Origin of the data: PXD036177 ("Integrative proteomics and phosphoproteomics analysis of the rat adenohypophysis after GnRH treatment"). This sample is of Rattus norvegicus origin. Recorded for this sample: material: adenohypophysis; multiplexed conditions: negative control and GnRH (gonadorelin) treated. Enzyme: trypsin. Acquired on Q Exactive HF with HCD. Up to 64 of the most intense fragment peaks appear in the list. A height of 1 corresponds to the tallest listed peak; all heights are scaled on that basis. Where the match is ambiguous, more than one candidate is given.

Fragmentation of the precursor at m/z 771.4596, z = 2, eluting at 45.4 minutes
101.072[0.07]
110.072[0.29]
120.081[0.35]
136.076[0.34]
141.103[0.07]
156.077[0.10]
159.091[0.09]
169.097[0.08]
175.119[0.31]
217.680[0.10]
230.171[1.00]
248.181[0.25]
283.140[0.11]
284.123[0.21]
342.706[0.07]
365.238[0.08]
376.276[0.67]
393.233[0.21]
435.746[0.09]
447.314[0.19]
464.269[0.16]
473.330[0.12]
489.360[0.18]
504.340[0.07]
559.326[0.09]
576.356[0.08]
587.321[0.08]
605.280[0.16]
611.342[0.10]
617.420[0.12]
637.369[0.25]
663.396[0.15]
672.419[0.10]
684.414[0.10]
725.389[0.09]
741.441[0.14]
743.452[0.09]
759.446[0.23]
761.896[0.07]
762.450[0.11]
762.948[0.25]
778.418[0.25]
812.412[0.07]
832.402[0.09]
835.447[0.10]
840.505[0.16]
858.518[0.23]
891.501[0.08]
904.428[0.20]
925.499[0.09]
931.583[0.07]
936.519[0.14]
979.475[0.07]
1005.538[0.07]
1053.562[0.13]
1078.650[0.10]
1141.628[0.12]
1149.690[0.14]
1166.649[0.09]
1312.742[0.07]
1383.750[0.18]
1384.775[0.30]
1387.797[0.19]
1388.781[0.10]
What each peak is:
  101.072 imm(Q)
  120.081 imm(F)
  136.076 imm(Y)
  230.171 whole tag
  365.238 a_1+
  376.276 y_1+
  393.233 b_1+
  464.269 b_2+
  489.360 y_2+
  611.342 b_3+
  617.420 y_3+
  725.389 b_4+
  762.450 precursor-H2O++
  762.948 precursor-NH3++
  812.412 b_5+
  925.499 b_6+
  931.583 y_6+
  1053.562 b_7+
  1078.650 y_7+
  1149.690 y_8+
  1166.649 b_8+
Candidate: [+229.1629]-YAFNSLQLK[+229.1629]
Posterior probability: 0.99
Also possible: -
PTMs: a TMT 6/10/11-plex tag on the N-terminus and a TMT 6/10/11-plex tag on K9; Mass error: +1.8 ppm; Share of listed intensity explained: 42%; Bond coverage: 8 of 8; Organism: Rattus norvegicus; Precursor neutral mass: 1540.905 Da; Stretches of unproven order: none
Probable co-eluting peptide: [+229.1629]-TVELSVPADPANLDSEAK[+229.1629] (3+, m/z 772.09): y_2+ 447.314, y_3+ 576.356, b_4+ 672.419, b_5+ 759.446, y_5+ 778.418, b_6+ 858.518, y_6+ 891.501, y_7+ 1005.538, b_9+ 1141.628